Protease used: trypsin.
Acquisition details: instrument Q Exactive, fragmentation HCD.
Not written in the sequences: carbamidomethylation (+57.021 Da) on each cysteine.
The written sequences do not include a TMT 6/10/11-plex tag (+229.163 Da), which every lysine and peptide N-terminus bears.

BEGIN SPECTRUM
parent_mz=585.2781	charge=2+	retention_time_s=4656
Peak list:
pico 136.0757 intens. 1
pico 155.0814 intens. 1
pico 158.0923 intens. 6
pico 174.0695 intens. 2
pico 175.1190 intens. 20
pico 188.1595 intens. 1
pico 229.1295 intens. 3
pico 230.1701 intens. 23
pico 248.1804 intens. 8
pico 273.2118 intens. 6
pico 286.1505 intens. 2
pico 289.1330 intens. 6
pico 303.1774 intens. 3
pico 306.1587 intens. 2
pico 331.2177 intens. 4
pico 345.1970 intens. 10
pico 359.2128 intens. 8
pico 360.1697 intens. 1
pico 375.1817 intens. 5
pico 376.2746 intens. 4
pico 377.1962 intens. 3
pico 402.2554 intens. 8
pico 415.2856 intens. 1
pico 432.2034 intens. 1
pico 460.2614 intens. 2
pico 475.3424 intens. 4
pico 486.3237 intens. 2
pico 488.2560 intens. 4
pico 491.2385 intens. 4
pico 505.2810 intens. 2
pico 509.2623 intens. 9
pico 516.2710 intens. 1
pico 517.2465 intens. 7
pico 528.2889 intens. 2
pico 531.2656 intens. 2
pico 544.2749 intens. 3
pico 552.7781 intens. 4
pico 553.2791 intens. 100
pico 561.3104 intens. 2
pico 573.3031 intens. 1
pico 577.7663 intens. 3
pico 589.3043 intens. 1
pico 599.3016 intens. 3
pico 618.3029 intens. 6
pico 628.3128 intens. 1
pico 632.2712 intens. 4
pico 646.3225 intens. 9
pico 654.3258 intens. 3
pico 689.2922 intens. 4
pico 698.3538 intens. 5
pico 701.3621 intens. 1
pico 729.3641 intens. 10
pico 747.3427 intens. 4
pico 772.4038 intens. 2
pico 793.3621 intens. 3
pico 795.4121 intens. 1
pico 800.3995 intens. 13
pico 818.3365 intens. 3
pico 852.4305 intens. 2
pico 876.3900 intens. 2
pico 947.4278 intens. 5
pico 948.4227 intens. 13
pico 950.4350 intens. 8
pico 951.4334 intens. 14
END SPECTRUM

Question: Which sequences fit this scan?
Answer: EETGM(+15.99)AMR
Reliability: 99%

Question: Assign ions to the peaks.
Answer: 158.0923 is y(1)-NH3 | 175.1190 is y(1) | 230.1701 is cleaved tag | 289.1330 is y(2)-NH3 | 306.1587 is y(2) | 331.2177 is a(1) | 359.2128 is b(1) | 360.1697 is y(3)-NH3 | 377.1962 is y(3) | 460.2614 is a(2) | 488.2560 is b(2) | 553.2791 is precursor-CH4SO^2 | 561.3104 is a(3) | 589.3043 is b(3) | 618.3029 is y(6)-CH4SO | 628.3128 is b(4)-H2O | 646.3225 is b(4) | 729.3641 is b(5)-CH4SO | 747.3427 is y(7)-CH4SO | 793.3621 is b(5) | 800.3995 is b(6)-CH4SO

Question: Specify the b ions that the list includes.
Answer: b1, b2, b3, b4 and b5.

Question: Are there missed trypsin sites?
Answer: None were missed.

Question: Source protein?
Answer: Protein-glutamine gamma-glutamyltransferase 2 (TGM2, P21980), residues 469 to 476.